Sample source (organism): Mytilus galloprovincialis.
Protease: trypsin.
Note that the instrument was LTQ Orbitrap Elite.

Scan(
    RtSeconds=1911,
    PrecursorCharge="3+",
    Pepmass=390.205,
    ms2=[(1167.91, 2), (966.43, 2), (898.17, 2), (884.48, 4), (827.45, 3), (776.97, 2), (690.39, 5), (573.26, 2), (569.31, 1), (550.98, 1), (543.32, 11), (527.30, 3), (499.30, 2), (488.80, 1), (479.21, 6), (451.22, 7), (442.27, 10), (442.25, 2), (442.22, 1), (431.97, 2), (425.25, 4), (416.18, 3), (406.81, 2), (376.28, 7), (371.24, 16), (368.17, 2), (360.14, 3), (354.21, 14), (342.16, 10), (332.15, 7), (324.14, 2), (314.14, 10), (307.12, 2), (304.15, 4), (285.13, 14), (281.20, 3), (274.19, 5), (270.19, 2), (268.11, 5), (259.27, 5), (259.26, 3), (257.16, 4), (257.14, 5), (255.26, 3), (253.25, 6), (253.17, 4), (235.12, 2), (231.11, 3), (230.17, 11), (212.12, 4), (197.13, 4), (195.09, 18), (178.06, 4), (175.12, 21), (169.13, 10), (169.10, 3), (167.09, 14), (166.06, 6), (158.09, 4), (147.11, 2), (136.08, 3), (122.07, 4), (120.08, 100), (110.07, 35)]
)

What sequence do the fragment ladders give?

Taking the precursor at m/z 390.205 with its charge of 3+, we get a neutral mass of 1167.593 Da.

From a start of water plus a proton (19.018), the y ions read from the C-terminal end:
y1 175.12: +156.10 = R
y2 274.19: +99.07 = V
y3 371.24: +97.05 = P
y4 442.27: +71.03 = A
y5 543.32: +101.05 = T
y6 690.39: +147.07 = F
y7 827.45: +137.06 = H
y8 884.48: +57.03 = G
The last y ion falls 284.12 short of MH+, which corresponds to a gap that could be F + H

Stepping through the b ions from the N-terminus, beginning from a proton (1.007):
b2 285.13: +284.12 = a gap that could be F + H
b3 342.16: +57.03 = G
b4 479.21: +137.05 = H

These steps get as far as (284.12 Da)GHFTAPVR, leaving the gaps open.

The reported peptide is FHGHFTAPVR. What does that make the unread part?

284.12 = FH (calculated 284.127)
The whole peptide comes to 1167.594 Da, against 1167.593 measured.

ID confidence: 99%
Annotated peaks: {"110.07": "H immonium", "120.08": "F immonium", "158.09": "y1-17", "167.09": "int HG-28", "169.10": "int AP", "169.13": "int PV-28", "175.12": "y1", "195.09": "int HG", "197.13": "int PV", "257.14": "a2", "257.16": "y2-17", "274.19": "y2", "285.13": "b2", "324.14": "b3-18", "332.15": "int HGH", "342.16": "b3", "354.21": "y3-17", "371.24": "y3", "425.25": "y4-17", "442.27": "y4", "451.22": "a4", "479.21": "b4", "543.32": "y5", "690.39": "y6", "827.45": "y7", "884.48": "y8"}